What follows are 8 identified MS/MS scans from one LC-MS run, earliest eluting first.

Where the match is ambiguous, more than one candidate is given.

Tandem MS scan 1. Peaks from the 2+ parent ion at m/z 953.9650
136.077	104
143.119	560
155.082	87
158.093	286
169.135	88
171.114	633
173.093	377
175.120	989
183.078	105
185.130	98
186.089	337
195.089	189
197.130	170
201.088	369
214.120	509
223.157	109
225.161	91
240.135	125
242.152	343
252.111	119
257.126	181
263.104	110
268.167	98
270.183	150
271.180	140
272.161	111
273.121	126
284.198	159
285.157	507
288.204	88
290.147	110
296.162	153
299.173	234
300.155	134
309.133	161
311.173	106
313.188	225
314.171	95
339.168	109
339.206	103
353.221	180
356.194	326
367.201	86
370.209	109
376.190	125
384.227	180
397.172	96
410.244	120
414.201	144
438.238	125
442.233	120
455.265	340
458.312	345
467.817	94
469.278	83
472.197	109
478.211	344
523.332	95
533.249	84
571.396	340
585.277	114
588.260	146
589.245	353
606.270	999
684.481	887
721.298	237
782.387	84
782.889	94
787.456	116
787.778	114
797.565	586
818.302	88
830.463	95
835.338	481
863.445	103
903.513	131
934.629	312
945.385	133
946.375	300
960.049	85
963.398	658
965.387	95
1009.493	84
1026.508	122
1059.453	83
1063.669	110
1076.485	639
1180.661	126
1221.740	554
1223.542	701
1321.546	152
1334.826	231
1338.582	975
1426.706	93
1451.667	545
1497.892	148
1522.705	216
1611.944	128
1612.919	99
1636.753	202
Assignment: AVVNALDFLQNDQGMDR isolated at M+1 [very strong, 99%]
Annotated peaks: 175.120 is y1, 290.147 is y2, 478.211 is y4, 606.270 is y5, 721.298 is y6, 835.338 is y7, 963.398 is y8, 1076.485 is y9, 1338.582 is y11, 1451.667 is y12, 1522.705 is y13, 1636.753 is y14, 171.114 is b2, 270.183 is b3, 384.227 is b4, 455.265 is b5, 158.093 is y1-NH3, 273.121 is y2-NH3, 588.260 is y5-H2O, 589.245 is y5-NH3, 945.385 is y8-H2O, 946.375 is y8-NH3, 1059.453 is y9-NH3, 1321.546 is y11-NH3, 367.201 is b4-NH3, 438.238 is b5-NH3, 143.119 is a2, 185.130 is int AL, 186.089 is int NA, 214.120 is int VN, 242.152 is int LQ, 263.104 is int DF, 285.157 is int VNA, 299.173 is int NAL, 300.155 is int ALD, 313.188 is int VVN, 356.194 is int LQN, 376.190 is int LDF, 414.201 is int NALD

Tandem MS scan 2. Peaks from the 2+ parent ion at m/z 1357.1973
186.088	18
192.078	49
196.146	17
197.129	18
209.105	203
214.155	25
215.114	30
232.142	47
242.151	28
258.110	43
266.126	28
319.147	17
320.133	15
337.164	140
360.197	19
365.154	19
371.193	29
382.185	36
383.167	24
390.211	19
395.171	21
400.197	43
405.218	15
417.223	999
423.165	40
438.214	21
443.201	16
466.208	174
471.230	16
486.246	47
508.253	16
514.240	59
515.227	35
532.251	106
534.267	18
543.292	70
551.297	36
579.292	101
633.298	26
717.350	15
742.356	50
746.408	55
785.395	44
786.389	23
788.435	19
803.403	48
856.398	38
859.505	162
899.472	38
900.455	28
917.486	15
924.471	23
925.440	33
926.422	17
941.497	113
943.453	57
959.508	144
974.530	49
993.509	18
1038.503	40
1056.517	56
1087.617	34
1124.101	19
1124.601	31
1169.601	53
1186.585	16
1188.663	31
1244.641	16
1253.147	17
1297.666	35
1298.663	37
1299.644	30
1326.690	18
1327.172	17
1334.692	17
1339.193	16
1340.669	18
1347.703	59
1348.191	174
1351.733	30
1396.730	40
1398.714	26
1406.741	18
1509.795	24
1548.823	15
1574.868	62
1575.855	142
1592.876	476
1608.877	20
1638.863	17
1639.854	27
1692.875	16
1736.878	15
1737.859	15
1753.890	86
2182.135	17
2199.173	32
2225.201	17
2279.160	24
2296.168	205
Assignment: AHQEIYNSLLQVLEDGRLTDGQGR isolated at M+1 [very strong, 98%]
Annotated peaks: 232.142 is y2, 360.197 is y3, 417.223 is y4, 532.251 is y5, 633.298 is y6, 959.508 is y9, 1124.101 is y20++, 209.105 is b2, 337.164 is b3, 466.208 is b4, 579.292 is b5, 742.356 is b6, 856.398 is b7, 1056.517 is b9, 1169.601 is b10, 1297.666 is b11, 1396.730 is b12, 1638.863 is b14, 1753.890 is b15, 2296.168 is b20, 215.114 is y2-NH3, 400.197 is y4-NH3, 514.240 is y5-H2O, 515.227 is y5-NH3, 941.497 is y9-H2O, 1298.663 is y12-H2O, 1299.644 is y12-NH3, 1398.714 is y13-NH3, 1639.854 is y15-NH3, 320.133 is b3-NH3, 1038.503 is b9-H2O, 746.408 is b13-H2O++, 2279.160 is b20-NH3, 438.214 is a4, 551.297 is a5, 1347.703 is precursor-H2O++, 1348.191 is precursor-NH3++, 186.088 is int GQ, 214.155 is int LQ-CO, 242.151 is int LQ, 258.110 is int QE, 266.126 is int HQ, 371.193 is int QEI, 395.171 is int HQE, 508.253 is int HQEI, 1124.601 is y20++ iso1

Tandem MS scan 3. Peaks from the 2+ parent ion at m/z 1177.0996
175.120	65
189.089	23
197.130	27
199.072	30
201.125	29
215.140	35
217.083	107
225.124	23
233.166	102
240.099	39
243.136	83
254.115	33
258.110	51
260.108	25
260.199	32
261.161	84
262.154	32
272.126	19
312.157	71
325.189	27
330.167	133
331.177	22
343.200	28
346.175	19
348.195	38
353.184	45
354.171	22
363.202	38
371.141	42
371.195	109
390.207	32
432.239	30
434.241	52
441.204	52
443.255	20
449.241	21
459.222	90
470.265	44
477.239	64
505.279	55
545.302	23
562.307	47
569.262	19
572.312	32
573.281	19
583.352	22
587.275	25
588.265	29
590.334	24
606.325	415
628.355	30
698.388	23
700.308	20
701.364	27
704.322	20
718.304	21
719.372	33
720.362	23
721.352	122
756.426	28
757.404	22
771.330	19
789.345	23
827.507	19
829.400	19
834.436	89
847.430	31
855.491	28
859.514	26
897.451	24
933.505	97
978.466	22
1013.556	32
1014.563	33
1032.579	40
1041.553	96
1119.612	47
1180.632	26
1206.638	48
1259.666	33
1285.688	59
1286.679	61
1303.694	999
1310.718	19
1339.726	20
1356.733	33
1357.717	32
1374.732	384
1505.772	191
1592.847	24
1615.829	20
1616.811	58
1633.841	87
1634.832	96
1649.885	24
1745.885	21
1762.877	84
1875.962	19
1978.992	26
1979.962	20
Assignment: FLSELEQMAPSSVVIDTAATSR isolated at M+1 [very strong, 99%]
Annotated peaks: 175.120 is y1, 262.154 is y2, 363.202 is y3, 434.241 is y4, 505.279 is y5, 606.325 is y6, 721.352 is y7, 834.436 is y8, 933.505 is y9, 1032.579 is y10, 1119.612 is y11, 1206.638 is y12, 1303.694 is y13, 1374.732 is y14, 1505.772 is y15, 1633.841 is y16, 1762.877 is y17, 1875.962 is y18, 261.161 is b2, 348.195 is b3, 477.239 is b4, 719.372 is b6, 847.430 is b7, 978.466 is b8, 346.175 is y3-NH3, 704.322 is y7-NH3, 1014.563 is y10-H2O, 1285.688 is y13-H2O, 1286.679 is y13-NH3, 1356.733 is y14-H2O, 1357.717 is y14-NH3, 1615.829 is y16-H2O, 1616.811 is y16-NH3, 459.222 is b4-H2O, 572.312 is b5-H2O, 701.364 is b6-H2O, 233.166 is a2, 449.241 is a4, 189.089 is int TS, 199.072 is int SE-H2O, 201.125 is int LS, 215.140 is int EL-CO, 217.083 is int SE, 225.124 is int EL-H2O, 240.099 is int EQ-H2O, 243.136 is int EL, 254.115 is int PSS-H2O, 258.110 is int EQ, 260.108 is int QM, 272.126 is int PSS, 312.157 is int LSE-H2O, 330.167 is int LSE, 353.184 is int LEQ-H2O, 371.195 is int LEQ, 443.255 is int LSEL, 470.265 is int PSSVV, 583.352 is int PSSVVI, 1634.832 is y16 iso1

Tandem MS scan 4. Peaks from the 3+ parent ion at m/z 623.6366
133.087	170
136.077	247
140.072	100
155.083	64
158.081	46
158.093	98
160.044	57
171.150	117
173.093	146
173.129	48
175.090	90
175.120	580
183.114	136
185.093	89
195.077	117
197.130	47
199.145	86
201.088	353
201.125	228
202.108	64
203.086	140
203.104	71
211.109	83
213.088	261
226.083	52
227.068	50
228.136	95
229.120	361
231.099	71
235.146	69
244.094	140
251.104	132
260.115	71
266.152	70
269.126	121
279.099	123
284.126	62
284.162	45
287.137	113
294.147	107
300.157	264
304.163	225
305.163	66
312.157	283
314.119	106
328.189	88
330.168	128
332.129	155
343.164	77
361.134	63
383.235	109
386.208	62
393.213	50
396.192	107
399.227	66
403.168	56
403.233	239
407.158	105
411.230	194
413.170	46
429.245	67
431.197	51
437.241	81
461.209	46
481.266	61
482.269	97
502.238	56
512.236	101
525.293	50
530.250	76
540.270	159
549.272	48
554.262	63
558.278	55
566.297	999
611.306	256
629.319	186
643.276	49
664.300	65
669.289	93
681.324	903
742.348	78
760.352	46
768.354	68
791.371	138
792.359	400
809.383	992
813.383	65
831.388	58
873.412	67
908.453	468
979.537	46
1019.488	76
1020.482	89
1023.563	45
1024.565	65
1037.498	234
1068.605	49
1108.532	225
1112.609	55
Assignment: ETVVEAMAEVQDYVER isolated at M+1 [very strong, 99%]
Annotated peaks: 175.120 is y1, 304.163 is y2, 403.233 is y3, 566.297 is y4, 681.324 is y5, 809.383 is y6, 908.453 is y7, 1037.498 is y8, 1108.532 is y9, 231.099 is b2, 330.168 is b3, 558.278 is b5, 629.319 is b6, 760.352 is b7, 158.093 is y1-NH3, 287.137 is y2-NH3, 386.208 is y3-NH3, 549.272 is y4-NH3, 664.300 is y5-NH3, 791.371 is y6-H2O, 792.359 is y6-NH3, 396.192 is y6-H2O++, 1019.488 is y8-H2O, 213.088 is b2-H2O, 312.157 is b3-H2O, 411.230 is b4-H2O, 540.270 is b5-H2O, 611.306 is b6-H2O, 742.348 is b7-H2O, 813.383 is b8-H2O, 203.104 is a2, 171.150 is int VV-CO, 173.093 is int EA-CO, 173.129 is int TV-CO, 175.090 is int AM-CO, 183.114 is int TV-H2O, 199.145 is int VV, 201.088 is int EA, 201.125 is int TV, 203.086 is int AM, 211.109 is int VE-H2O, 228.136 is int VQ, 229.120 is int VE, 244.094 is int QD, 251.104 is int DY-CO, 279.099 is int DY, 300.157 is int VEA, 314.119 is int EAM-H2O, 328.189 is int VVE, 332.129 is int EAM, 343.164 is int VQD, 399.227 is int VVEA, 403.168 is int EAMA, 407.158 is int QDY, 431.197 is int VEAM, 136.077 is immonium Y, 1020.482 is y8-H2O iso1

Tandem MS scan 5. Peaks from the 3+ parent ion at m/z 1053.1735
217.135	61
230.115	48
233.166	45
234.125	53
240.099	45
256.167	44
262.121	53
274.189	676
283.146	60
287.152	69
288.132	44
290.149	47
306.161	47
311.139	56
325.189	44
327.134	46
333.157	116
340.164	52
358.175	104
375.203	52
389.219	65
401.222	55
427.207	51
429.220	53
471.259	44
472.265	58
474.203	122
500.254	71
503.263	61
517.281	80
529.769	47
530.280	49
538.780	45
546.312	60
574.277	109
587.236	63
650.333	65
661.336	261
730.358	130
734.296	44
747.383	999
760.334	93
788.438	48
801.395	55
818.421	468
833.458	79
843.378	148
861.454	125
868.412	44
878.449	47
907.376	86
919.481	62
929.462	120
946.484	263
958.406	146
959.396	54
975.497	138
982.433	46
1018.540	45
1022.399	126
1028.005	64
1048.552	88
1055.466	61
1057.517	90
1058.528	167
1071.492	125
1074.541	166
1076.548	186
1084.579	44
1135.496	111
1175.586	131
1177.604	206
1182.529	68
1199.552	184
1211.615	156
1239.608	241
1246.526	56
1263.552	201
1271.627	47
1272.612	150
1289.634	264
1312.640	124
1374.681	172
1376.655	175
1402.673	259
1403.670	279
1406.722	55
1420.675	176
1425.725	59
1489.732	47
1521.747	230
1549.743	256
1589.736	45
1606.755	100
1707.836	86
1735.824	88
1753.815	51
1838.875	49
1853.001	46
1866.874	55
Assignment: FRLEDSINTYYFWMNTQQAPFNDVR isolated at M+2 [very strong, 99%]
Annotated peaks: 274.189 is y2, 389.219 is y3, 503.263 is y4, 650.333 is y5, 747.383 is y6, 818.421 is y7, 946.484 is y8, 1074.541 is y9, 1175.586 is y10, 1289.634 is y11, 1420.675 is y12, 1606.755 is y13, 1753.815 is y14, 546.312 is b4, 661.336 is b5, 861.454 is b7, 975.497 is b8, 1076.548 is b9, 538.780 is b9++, 1239.608 is b10, 1402.673 is b11, 1549.743 is b12, 1735.824 is b13, 868.412 is b13++, 1866.874 is b14, 801.395 is y7-NH3, 929.462 is y8-NH3, 1057.517 is y9-NH3, 1271.627 is y11-H2O, 1272.612 is y11-NH3, 1589.736 is y13-NH3, 287.152 is b2-NH3, 730.358 is b6-H2O, 1058.528 is b9-H2O, 529.769 is b9-H2O++, 833.458 is a7, 1048.552 is a9, 1211.615 is a10, 1374.681 is a11, 1521.747 is a12, 1707.836 is a13, 1838.875 is a14, 230.115 is int TQ, 234.125 is int FN-CO, 262.121 is int FN, 283.146 is int YF-CO, 311.139 is int YF, 327.134 is int YY, 340.164 is int TQQ-H2O, 358.175 is int TQQ, 474.203 is int YYF, 1403.670 is b11 iso1

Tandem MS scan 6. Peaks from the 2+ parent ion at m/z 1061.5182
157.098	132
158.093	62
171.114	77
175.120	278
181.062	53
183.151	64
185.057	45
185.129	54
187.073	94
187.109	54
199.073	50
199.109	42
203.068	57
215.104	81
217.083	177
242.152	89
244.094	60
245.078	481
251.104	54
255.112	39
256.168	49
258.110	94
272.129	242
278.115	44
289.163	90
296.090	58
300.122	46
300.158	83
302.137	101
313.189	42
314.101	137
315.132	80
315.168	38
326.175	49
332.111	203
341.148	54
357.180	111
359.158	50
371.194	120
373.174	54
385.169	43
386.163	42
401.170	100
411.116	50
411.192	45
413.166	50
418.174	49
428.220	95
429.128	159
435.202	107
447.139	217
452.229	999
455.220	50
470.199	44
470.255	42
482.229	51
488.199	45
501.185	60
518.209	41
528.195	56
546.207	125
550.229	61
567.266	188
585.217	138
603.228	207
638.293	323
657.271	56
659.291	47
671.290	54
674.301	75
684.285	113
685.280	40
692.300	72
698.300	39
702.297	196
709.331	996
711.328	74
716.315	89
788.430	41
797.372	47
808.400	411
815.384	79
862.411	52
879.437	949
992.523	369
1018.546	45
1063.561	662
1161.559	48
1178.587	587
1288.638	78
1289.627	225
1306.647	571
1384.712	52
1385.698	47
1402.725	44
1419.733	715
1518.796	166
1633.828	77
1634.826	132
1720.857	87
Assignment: GVDESDVLQDAIAVAADYNR isolated at M+1 [very strong, 99%]
Annotated peaks: 175.120 is y1, 289.163 is y2, 452.229 is y3, 638.293 is y5, 709.331 is y6, 808.400 is y7, 879.437 is y8, 992.523 is y9, 1063.561 is y10, 1178.587 is y11, 1306.647 is y12, 1419.733 is y13, 1518.796 is y14, 1633.828 is y15, 1720.857 is y16, 157.098 is b2, 272.129 is b3, 401.170 is b4, 488.199 is b5, 603.228 is b6, 702.297 is b7, 815.384 is b8, 158.093 is y1-NH3, 435.202 is y3-NH3, 550.229 is y4-NH3, 692.300 is y6-NH3, 862.411 is y8-NH3, 1161.559 is y11-NH3, 1288.638 is y12-H2O, 1289.627 is y12-NH3, 585.217 is b6-H2O, 684.285 is b7-H2O, 797.372 is b8-H2O, 373.174 is a4, 674.301 is a7, 171.114 is int AV, 185.057 is int SD-H2O, 185.129 is int AI, 187.073 is int DA, 187.109 is int VD-CO, 199.073 is int ES-H2O, 203.068 is int SD, 215.104 is int VD, 217.083 is int ES, 242.152 is int LQ, 244.094 is int QD, 245.078 is int DE, 256.168 is int AIA, 258.110 is int AAD, 278.115 is int YN, 300.158 is int DAI, 302.137 is int SDV, 313.189 is int AVAA, 314.101 is int DES-H2O, 315.132 is int QDA, 332.111 is int DES, 357.180 is int LQD, 371.194 is int DAIA, 447.139 is int DESD, 1634.826 is y15 iso1

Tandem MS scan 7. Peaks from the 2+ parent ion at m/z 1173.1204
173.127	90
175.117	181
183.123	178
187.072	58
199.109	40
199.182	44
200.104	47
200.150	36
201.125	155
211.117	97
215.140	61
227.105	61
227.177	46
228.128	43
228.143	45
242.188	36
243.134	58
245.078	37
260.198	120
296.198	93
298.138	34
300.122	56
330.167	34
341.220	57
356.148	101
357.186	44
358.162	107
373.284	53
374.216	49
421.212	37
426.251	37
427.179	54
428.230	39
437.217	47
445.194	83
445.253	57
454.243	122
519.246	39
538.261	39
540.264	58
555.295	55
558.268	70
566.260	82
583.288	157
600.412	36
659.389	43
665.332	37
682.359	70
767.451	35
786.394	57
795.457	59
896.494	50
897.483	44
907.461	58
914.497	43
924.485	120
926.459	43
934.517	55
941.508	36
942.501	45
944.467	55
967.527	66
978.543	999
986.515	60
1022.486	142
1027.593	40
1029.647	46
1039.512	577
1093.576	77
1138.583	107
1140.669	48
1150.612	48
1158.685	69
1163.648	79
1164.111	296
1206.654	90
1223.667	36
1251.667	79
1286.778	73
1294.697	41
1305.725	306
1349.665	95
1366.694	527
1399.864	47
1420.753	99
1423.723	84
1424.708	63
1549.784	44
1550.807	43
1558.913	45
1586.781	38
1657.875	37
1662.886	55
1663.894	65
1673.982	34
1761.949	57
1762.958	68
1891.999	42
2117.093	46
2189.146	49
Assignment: RAPEEVLEDVIDGYVTIAGAAR isolated at M+1 [very strong, 99%]
Annotated peaks: 175.117 is y1, 374.216 is y4, 445.253 is y5, 659.389 is y7, 978.543 is y10, 1093.576 is y11, 1206.654 is y12, 1305.725 is y13, 1420.753 is y14, 1549.784 is y15, 1662.886 is y16, 1761.949 is y17, 2117.093 is y20, 454.243 is b4, 583.288 is b5, 682.359 is b6, 924.485 is b8, 1039.512 is b9, 1138.583 is b10, 1251.667 is b11, 1366.694 is b12, 1423.723 is b13, 1586.781 is b14, 357.186 is y4-NH3, 428.230 is y5-NH3, 437.217 is b4-NH3, 566.260 is b5-NH3, 665.332 is b6-NH3, 907.461 is b8-NH3, 1022.486 is b9-NH3, 1349.665 is b12-NH3, 200.150 is a2, 426.251 is a4, 555.295 is a5, 896.494 is a8, 1223.667 is a11, 1164.111 is precursor-NH3++, 199.109 is int PE-CO, 200.104 is int AGA, 201.125 is int VT, 215.140 is int TI, 227.105 is int PE, 243.134 is int LE, 245.078 is int ED, 356.148 is int PEE, 358.162 is int EEV, 421.212 is int GYVT, 1663.894 is y16 iso1, 1762.958 is y17 iso1

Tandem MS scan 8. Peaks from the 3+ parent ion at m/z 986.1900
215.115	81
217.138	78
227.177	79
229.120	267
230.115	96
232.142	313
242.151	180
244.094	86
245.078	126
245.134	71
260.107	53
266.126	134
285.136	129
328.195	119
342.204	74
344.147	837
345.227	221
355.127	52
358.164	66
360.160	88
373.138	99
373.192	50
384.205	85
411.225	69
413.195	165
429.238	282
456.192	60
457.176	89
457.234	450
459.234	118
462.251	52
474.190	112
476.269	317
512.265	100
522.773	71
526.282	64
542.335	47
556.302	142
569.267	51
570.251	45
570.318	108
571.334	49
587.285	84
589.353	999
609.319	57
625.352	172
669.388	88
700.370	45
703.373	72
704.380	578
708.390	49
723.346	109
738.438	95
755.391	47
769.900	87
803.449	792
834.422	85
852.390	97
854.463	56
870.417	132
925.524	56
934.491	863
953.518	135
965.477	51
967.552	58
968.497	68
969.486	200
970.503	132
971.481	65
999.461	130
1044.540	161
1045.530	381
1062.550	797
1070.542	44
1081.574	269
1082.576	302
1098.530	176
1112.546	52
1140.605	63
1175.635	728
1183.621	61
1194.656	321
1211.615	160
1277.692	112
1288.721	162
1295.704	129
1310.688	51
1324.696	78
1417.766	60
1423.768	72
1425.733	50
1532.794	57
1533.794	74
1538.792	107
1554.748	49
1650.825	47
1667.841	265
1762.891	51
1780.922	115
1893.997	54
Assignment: IDDIIVFHQLTQDEIIQMVDLMIGR isolated at M+1 [very strong, 99%]
Annotated peaks: 232.142 is y2, 345.227 is y3, 476.269 is y4, 589.353 is y5, 704.380 is y6, 803.449 is y7, 934.491 is y8, 1062.550 is y9, 1175.635 is y10, 1288.721 is y11, 1417.766 is y12, 1532.794 is y13, 229.120 is b2, 344.147 is b3, 457.234 is b4, 570.318 is b5, 669.388 is b6, 953.518 is b8, 1081.574 is b9, 1194.656 is b10, 1295.704 is b11, 1423.768 is b12, 1538.792 is b13, 769.900 is b13++, 1667.841 is b14, 834.422 is b14++, 1780.922 is b15, 1893.997 is b16, 215.115 is y2-NH3, 1044.540 is y9-H2O, 1045.530 is y9-NH3, 522.773 is y9-H2O++, 1277.692 is b11-H2O, 1650.825 is b14-NH3, 429.238 is a4, 925.524 is a8, 217.138 is int LM-CO, 227.177 is int II, 230.115 is int TQ, 242.151 is int QL, 244.094 is int QD, 245.078 is int DE, 245.134 is int LM, 260.107 is int QM, 266.126 is int HQ, 285.136 is int FH, 342.204 is int DII, 355.127 is int QDE-H2O, 358.164 is int DEI, 360.160 is int DLM, 373.138 is int QDE, 373.192 is int IQM, 384.205 is int VFH, 413.195 is int FHQ, 512.265 is int VFHQ, 526.282 is int FHQL, 1082.576 is b9 iso1, 1533.794 is y13 iso1

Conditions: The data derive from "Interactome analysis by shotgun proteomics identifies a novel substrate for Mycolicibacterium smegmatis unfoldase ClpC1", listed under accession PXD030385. The biological material was derived from Mycolicibacterium smegmatis MC2 155. Protease used: trypsin. Data acquired on Q Exactive.